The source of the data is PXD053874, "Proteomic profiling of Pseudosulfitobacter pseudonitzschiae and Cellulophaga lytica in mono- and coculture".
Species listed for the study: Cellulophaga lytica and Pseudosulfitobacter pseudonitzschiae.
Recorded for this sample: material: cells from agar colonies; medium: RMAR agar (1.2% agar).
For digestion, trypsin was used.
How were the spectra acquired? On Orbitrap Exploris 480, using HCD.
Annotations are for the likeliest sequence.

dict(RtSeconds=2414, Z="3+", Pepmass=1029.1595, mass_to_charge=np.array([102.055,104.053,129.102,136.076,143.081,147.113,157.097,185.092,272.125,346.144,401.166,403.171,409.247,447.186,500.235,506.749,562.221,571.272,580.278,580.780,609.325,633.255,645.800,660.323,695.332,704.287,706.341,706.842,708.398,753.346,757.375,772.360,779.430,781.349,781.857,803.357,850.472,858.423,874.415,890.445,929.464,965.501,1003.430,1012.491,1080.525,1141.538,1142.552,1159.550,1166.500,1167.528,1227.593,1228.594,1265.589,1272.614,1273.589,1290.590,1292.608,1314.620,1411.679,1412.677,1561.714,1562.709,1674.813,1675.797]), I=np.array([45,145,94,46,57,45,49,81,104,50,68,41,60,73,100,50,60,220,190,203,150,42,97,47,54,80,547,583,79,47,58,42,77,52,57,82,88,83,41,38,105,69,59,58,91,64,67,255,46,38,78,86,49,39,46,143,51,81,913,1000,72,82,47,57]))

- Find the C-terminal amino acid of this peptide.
  K, that is, lysine.

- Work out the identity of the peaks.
  147.113 is y1+ +K; 409.247 is y3+ +YV; 609.325 is y5+ +AE; 708.398 is y6+ +V; 779.430 is y7+ +A; 850.472 is y8+ +A; 965.501 is y9+ +D; 1080.525 is y10+ +D; 1227.593 is y11+ +F; 1314.620 is y12+ +S; 1411.679 is y13+ +P; 706.341 is y13++; 143.081 is b2+ +AA; 272.125 is b3+ +E; 401.166 is b4+ +E; 500.235 is b5+ +V; 757.375 is b7+ +KE; 858.423 is b8+ +T; 929.464 is b9+ +A; 1159.550 is b11+ +TE; 580.278 is b11++; 1290.590 is b12+ +M; 645.800 is b12++; 695.332 is b13++ +V; 1561.714 is b15+ +DG; 781.349 is b15++; 1674.813 is b16+ +I; 129.102 is y1-H2O+; 1012.491 is b10-H2O+; 506.749 is b10-H2O++; 1141.538 is b11-H2O+; 571.272 is b11-H2O++; 772.360 is b15-H2O++; 1265.589 is b25-H2O++; 157.097 is internal-PS-CO; 185.092 is internal-PS; 346.144 is internal-MVD; 447.186 is internal-PSFD; 633.255 is internal-PSFDDA; 102.055 is immonium E; 104.053 is immonium M; 136.076 is immonium Y; 580.780 is b11++ M+1; 706.842 is y13++ M+1; 781.857 is b15++ M+1; 1228.594 is y11+ M+1; 1412.677 is y13+ M+1; 1562.709 is b15+ M+1

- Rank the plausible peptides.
  - AAEEVKETATEMVDGIPSFDDAAVAEYVK	99%